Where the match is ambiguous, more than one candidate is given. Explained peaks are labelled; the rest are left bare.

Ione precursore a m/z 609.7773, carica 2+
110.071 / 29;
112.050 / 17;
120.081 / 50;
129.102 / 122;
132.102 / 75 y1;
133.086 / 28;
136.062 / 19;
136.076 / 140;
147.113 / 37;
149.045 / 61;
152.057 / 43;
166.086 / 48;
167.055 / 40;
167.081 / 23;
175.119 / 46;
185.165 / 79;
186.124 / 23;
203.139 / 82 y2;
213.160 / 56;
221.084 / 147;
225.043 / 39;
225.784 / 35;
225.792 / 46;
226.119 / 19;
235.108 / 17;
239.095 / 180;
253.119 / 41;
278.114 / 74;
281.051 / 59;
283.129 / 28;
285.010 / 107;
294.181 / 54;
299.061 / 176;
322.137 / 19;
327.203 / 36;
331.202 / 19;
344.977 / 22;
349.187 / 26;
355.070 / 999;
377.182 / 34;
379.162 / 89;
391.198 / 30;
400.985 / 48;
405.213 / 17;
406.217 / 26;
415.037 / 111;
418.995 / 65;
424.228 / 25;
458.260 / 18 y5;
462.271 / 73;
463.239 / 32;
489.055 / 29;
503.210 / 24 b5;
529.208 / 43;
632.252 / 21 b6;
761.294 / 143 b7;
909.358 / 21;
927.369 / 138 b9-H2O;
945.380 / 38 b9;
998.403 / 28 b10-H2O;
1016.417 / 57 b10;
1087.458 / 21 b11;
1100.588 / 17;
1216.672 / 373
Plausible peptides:
  GSDKDEEPSAAL [90%]
Mods: none
Explained intensity: 14%
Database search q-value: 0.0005
Source protein: Seipin (Bscl2, A0A0R4J225)
Protein positions: 20-31
Residues whose order the peaks leave open: G1-D5, P8-S9

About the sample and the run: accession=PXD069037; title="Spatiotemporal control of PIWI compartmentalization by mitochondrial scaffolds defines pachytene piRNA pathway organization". Source species: Mus musculus. The study asks how the mitochondrial scaffold protein ASZ1 organises pachytene piRNA biogenesis. ASZ1 was immunoprecipitated from adult wild-type mouse testes, with rabbit IgG as the control, and co-purifying proteins were identified by mass spectrometry. Proteolytic enzyme: trypsin. The measurements were made on Q Exactive. Fragment peaks have been charge-reduced to 1+ wherever their charge could be determined.